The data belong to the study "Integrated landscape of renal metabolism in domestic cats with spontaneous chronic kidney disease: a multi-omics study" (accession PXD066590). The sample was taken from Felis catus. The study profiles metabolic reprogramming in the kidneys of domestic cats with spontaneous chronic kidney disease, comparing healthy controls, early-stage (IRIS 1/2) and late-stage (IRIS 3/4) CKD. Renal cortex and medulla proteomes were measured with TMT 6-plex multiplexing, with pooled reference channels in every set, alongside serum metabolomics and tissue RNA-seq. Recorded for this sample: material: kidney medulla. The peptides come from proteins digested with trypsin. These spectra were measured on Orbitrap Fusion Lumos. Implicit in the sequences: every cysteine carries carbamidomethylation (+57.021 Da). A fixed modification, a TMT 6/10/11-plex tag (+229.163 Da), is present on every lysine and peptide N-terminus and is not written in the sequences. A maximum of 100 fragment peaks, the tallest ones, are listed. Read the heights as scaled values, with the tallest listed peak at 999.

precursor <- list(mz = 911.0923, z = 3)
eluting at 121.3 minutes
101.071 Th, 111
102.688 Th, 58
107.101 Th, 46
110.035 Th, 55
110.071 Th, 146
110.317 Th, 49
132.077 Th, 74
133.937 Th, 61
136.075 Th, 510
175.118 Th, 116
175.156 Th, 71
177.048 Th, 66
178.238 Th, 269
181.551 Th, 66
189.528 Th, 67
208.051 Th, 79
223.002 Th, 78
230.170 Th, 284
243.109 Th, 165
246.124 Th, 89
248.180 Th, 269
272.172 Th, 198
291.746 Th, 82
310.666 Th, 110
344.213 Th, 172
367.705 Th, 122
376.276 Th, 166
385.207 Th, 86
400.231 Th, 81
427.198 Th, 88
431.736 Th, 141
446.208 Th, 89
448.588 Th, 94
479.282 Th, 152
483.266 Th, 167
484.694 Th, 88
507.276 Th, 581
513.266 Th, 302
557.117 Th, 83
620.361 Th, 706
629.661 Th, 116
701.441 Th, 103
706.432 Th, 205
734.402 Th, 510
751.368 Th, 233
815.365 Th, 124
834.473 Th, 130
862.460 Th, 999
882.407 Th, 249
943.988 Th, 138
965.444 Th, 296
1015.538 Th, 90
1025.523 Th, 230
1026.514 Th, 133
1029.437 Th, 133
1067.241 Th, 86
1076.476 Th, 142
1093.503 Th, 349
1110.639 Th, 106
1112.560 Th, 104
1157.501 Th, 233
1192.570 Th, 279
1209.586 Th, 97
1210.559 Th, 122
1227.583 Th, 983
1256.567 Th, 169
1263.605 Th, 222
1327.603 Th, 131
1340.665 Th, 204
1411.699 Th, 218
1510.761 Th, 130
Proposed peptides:
* NYINQYSDIAVQM(+15.99)MMHM(+15.99)QPR (35%)
* NYINQYSDIAVQMM(+15.99)MHM(+15.99)QPR (30%)
* NYINQYSDIAVQM(+15.99)MM(+15.99)HMQPR (15%)
* NYINQYSDIAVQMM(+15.99)M(+15.99)HMQPR (15%)
The peaks do not settle the modification site.
Protein's organism: Felis catus; Neutral mass: 2730.255 Da
Identified fragments under the best match: 175.12 [y1]; 272.17 [y2]; 400.23 [y3]; 815.37 [y6]; 344.21 [b1]; 507.28 [b2]; 620.36 [b3]; 734.40 [b4]; 862.46 [b5]; 1025.52 [b6]; 1112.56 [b7]; 1227.58 [b8]; 1340.67 [b9]; 1411.70 [b10]; 1510.76 [b11]; 483.27 [y4-CH4SO]; 751.37 [y6-CH4SO]; 882.41 [y7-CH4SO]; 1029.44 [y8-CH4SO]; 1157.50 [y9-CH4SO]; 1256.57 [y10-CH4SO]; 1327.60 [y11-CH4SO]; 1210.56 [b8-NH3]; 479.28 [a2]; 243.11 [NQ internal]; 446.21 [AVQM(+15.99) internal]; 101.07 [Imm-Q]; 110.07 [Imm-H]; 136.08 [Imm-Y]; 230.17 [cleaved tag]